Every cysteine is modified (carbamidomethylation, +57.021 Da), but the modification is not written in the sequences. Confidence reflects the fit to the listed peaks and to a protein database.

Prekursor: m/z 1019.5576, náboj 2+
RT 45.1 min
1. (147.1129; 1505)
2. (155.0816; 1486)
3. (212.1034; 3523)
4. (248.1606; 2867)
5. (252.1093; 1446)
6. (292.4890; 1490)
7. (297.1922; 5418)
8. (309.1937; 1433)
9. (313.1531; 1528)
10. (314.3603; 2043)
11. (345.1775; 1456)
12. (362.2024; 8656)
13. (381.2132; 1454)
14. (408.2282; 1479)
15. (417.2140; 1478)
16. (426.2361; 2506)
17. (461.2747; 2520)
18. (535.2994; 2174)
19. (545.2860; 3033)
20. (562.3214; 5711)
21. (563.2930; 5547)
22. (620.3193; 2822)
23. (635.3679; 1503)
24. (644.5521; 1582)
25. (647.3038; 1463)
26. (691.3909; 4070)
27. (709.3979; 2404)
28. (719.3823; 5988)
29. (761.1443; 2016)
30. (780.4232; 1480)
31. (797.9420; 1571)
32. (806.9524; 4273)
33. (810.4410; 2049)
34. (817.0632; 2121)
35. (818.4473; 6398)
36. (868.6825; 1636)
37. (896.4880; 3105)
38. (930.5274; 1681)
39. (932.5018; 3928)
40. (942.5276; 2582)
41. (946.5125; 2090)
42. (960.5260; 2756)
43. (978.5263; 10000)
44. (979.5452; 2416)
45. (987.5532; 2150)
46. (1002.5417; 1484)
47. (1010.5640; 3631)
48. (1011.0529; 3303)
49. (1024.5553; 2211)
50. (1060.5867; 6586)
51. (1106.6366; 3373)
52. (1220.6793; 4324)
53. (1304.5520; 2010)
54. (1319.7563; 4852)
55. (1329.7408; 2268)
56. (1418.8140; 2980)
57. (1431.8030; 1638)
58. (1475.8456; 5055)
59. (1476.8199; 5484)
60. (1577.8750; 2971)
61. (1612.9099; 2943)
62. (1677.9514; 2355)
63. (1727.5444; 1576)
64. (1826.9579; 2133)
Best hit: GPGLTHGVVNKPATFTVNTK
Confidence: 0.99
Close rivals: none
Precursor mass error: -0.0 ppm | Taxon: Homo sapiens | Precursor neutral mass: 2037.101 Da
Labelled peaks:
y1	147.1129
b2	155.0816
b3	212.1034
y2	248.1606
int(KPA)	297.1922
y3-NH3	345.1775
y3	362.2024
b5-H2O	408.2282
int(PATF)	417.2140
b5	426.2361
y4	461.2747
a6	535.2994
b6-H2O	545.2860
y5	562.3214
b6	563.2930
b7	620.3193
y6-H2O	691.3909
y6	709.3979
b8	719.3823
b16-H2O²⁺	780.4232
y15-H2O²⁺	797.9420
y15²⁺	806.9524
y7	810.4410
b9	818.4473
b10	932.5018
y18²⁺	942.5276
b19²⁺	946.5125
y9-H2O	960.5260
y9	978.5263
precursor-H2O²⁺	1010.5640
precursor-NH3²⁺	1011.0529
b11	1060.5867
y10	1106.6366
y11	1220.6793
y12	1319.7563
b14	1329.7408
y13	1418.8140
y14	1475.8456
b15	1476.8199
b16	1577.8750
y15	1612.9099

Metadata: The analysed material came from Homo sapiens. Ions fragmented via HCD.